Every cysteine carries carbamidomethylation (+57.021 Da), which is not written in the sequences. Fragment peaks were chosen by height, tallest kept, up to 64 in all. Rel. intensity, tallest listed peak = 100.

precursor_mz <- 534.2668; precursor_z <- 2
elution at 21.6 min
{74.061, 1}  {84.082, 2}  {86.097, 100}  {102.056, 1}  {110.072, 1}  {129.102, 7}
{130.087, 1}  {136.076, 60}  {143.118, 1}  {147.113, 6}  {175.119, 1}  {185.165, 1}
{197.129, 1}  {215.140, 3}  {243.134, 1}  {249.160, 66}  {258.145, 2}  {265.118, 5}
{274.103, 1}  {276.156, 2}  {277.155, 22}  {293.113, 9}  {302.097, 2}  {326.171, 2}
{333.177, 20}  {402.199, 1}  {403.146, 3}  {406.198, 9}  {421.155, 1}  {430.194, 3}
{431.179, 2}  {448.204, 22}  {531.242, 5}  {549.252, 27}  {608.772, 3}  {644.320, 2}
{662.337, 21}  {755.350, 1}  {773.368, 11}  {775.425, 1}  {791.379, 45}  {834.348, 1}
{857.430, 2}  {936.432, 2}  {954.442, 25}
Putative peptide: IYEITN[+0.9840]GEK
Confidence: almost certain
Alternatives: none found
Modified residues: deamidation on N6; Elemental formula: C47H74N10O18; Theoretical neutral mass: 1066.5183 Da; Intensity explained: 96%; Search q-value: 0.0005; From protein: NADPH:quinone reductase (GPY51_22880, A0A6L9JQG5); Precursor neutral mass: 1066.519 Da; Order not shown by the fragments: none
Fragment assignments: 86.097 imm L/I | 249.160 a2 | 136.076 imm Y | 791.379 y7 | 549.252 y5 | 954.442 y8 | 277.155 b2 | 448.204 y4 | 662.337 y6 | 333.177 y3 | 773.368 y7-H2O | 293.113 internal YE | 406.198 b3 | 129.102 y1-H2O | 147.113 y1 | 531.242 y5-H2O | 265.118 internal YE-CO | 215.140 internal IT | 430.194 y4-H2O | 403.146 internal TN[+0.9840]GE | 936.432 y8-H2O | 644.320 y6-H2O | 276.156 y2 | 302.097 internal N[+0.9840]GE | 84.082 imm K-NH3 | 431.179 y4-NH3 | 258.145 y2-H2O | 130.087 y1-NH3 | 74.061 imm T | 197.129 internal IT-H2O | 102.056 imm E | 243.134 internal EI | 274.103 internal TN[+0.9840]G

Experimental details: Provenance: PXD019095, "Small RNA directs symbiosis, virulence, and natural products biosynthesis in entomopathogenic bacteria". Origin (species): Photorhabdus laumondii. Protease: trypsin. Run on Q Exactive.